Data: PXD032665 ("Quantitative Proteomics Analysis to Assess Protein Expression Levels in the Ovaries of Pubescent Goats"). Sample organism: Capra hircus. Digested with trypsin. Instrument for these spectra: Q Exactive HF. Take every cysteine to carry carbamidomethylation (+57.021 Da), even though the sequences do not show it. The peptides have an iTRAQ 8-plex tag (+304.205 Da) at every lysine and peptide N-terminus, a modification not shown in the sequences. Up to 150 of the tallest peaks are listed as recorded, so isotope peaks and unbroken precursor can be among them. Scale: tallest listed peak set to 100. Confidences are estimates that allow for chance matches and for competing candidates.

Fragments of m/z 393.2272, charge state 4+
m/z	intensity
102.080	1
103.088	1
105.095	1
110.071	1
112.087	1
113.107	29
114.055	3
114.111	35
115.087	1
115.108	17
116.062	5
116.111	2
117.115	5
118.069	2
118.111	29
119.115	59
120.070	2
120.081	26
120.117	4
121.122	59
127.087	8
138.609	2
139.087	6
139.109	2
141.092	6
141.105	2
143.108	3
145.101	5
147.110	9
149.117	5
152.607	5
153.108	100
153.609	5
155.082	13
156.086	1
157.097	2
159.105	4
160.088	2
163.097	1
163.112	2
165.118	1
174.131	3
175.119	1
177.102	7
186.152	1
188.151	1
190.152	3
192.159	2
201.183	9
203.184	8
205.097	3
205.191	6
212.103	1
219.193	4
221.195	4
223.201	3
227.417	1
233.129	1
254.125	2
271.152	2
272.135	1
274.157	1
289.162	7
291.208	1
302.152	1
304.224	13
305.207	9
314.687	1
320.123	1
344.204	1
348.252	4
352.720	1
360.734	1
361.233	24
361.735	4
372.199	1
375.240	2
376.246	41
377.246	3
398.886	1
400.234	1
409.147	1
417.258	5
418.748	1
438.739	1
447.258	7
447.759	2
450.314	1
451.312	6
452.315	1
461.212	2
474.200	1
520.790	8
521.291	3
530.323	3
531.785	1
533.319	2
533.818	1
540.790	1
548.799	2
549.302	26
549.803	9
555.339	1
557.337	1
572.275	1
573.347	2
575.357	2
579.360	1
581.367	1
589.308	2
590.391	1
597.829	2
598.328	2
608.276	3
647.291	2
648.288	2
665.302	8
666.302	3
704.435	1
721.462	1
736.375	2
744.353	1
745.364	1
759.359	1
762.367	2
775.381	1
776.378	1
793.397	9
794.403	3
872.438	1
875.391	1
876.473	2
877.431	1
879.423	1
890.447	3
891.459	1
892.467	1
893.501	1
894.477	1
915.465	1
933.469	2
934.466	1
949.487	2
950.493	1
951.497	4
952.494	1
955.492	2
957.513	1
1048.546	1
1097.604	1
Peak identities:
451.312	y1+
721.462	y3+
361.233	y3++
418.748	y4++
893.501	y5+
447.258	y5++
520.790	y6++
1097.604	y7+
549.302	y7++
597.829	y8++
398.886	y8+++
376.246	b1+
530.323	b3+
590.391	y2-NH3+
704.435	y3-NH3+
352.720	y3-NH3++
876.473	y5-NH3+
438.739	y5-NH3++
540.790	y7-NH3++
589.308	y8-NH3++
348.252	a1+
320.123	internal FGD
474.200	internal PGFGD
112.087	Imm-R-NH3
113.107	tag reporter
114.111	tag reporter
115.108	tag reporter
116.111	tag reporter
117.115	tag reporter
118.111	tag reporter
119.115	tag reporter
120.117	tag reporter
121.122	tag reporter
361.735	y3++ isotope
377.246	b1+ isotope
447.759	y5++ isotope
452.315	y1+ isotope
521.291	y6++ isotope
549.803	y7++ isotope
598.328	y8++ isotope
Likeliest peptide: APGFGDNRK
Confidence: 0.99
Modified residues: only the fixed ones; Calculated monoisotopic mass: 1568.8884 Da; Explained intensity: 49%; Observed mass: 1568.880 Da; Order not fixed by the main ion series: N7-R8